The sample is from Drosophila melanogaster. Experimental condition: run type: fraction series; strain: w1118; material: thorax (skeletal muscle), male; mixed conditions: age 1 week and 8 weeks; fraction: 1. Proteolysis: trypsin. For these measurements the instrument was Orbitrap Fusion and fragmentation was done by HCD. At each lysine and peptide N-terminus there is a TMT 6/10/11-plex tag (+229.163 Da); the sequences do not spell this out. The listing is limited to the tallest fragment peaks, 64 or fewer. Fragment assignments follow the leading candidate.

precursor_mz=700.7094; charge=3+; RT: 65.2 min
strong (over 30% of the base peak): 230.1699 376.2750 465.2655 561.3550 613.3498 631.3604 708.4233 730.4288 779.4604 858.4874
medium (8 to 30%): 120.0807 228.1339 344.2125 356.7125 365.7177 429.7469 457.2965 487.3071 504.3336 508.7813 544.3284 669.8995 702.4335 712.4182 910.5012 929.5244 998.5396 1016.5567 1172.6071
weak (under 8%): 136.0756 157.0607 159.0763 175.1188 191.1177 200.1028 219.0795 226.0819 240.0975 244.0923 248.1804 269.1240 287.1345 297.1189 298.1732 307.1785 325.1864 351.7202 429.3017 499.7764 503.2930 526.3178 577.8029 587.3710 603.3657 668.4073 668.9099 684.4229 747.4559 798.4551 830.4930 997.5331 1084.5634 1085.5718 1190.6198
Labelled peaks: 376.2750 -> y1, 504.3336 -> y2, 561.3550 -> y3, 708.4233 -> y4, 779.4604 -> y5, 910.5012 -> y6, 997.5331 -> y7, 1084.5634 -> y8, 344.2125 -> b1, 457.2965 -> b2, 544.3284 -> b3, 631.3604 -> b4, 730.4288 -> b5, 858.4874 -> b6, 929.5244 -> b7, 1016.5567 -> b8, 1190.6198 -> b10, 487.3071 -> y2-NH3, 526.3178 -> b3-H2O, 613.3498 -> b4-H2O, 712.4182 -> b5-H2O, 998.5396 -> b8-H2O, 1085.5718 -> b9-H2O, 1172.6071 -> b10-H2O, 429.3017 -> a2, 603.3657 -> a4, 702.4335 -> a5, 830.4930 -> a6, 159.0763 -> internal-AS, 200.1028 -> internal-QA, 219.0795 -> internal-SM, 228.1339 -> internal-VQ, 269.1240 -> internal-QAS-H2O, 287.1345 -> internal-QAS, 120.0807 -> imm(F), 230.1699 -> whole tag
Call: NISSVQASSSMAFGQK
Estimated probability: 0.99
Calculated mass: 2099.1087 Da | Intensity explained: 78% | Cleavages seen: 15 of 15 | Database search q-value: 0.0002 | Protein: Host cell factor (Hcf, Q9V4C8) | Taxon: Drosophila melanogaster | Precursor neutral mass: 2099.106 Da